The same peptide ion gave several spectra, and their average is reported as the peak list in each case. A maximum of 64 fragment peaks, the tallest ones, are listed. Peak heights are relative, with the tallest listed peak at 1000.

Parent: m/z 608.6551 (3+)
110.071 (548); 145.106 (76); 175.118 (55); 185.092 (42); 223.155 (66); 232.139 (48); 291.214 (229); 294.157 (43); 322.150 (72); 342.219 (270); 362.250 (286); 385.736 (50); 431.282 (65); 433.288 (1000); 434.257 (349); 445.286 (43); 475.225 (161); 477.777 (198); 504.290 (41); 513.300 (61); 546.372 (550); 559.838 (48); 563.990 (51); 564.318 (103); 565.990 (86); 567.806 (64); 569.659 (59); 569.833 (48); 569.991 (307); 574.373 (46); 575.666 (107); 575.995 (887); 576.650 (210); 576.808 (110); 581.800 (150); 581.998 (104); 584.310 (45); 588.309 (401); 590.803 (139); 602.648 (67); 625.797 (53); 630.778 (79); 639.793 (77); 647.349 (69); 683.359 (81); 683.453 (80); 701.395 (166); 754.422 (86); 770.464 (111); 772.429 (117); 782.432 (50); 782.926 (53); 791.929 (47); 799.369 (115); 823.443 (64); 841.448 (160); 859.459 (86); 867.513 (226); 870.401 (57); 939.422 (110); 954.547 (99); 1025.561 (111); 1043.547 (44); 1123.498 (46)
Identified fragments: y1+ +K[iTRAQ4plex] (291.214), y2+ +A (362.250), y3+ +A (433.288), y4+ +I (546.372), y5++ +H (342.219), y6+ +S (770.464), y6++ (385.736), y7+ +P (867.513), y7++ (434.257), y8+ +S (954.547), y8++ (477.777), y9++ +A (513.300), y10++ +L (569.833), b1+ +[iTRAQ4plex]-S (232.139), b6+ (799.369), b7+ +A (870.401), b11++ (639.793), y9-H2O++ (504.290), b4-H3PO4+ (475.225), b5-H3PO4+ (588.309), b6-H3PO4+ (701.395), b7-H3PO4+ (772.429), b8-H3PO4+ (859.459), b8-H2O+ (939.422), b10-H3PO4+ (1043.547), b10-H2O+ (1123.498), b11-H3PO4++ (590.803), b12-H3PO4++ (647.349), parent-H3PO4+++ (575.995), parent-H2O+++ (602.648), int. SP (185.092), int. PSH (322.150), immonium H (110.071), intact tag (145.106)
Candidates, best first:
1) [iTRAQ4plex]-SSSS[Phospho]LLASPSHIAAK[iTRAQ4plex]: 0.40
2) [iTRAQ4plex]-SSS[Phospho]SLLASPSHIAAK[iTRAQ4plex]: 0.30
3) [iTRAQ4plex]-SS[Phospho]SSLLASPSHIAAK[iTRAQ4plex]: 0.20
4) [iTRAQ4plex]-S[Phospho]SSSLLASPSHIAAK[iTRAQ4plex]: 0.05
The peaks do not settle the modification site.

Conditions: In terms of species, the sample is from Mus musculus. Fragmentation was carried out by HCD.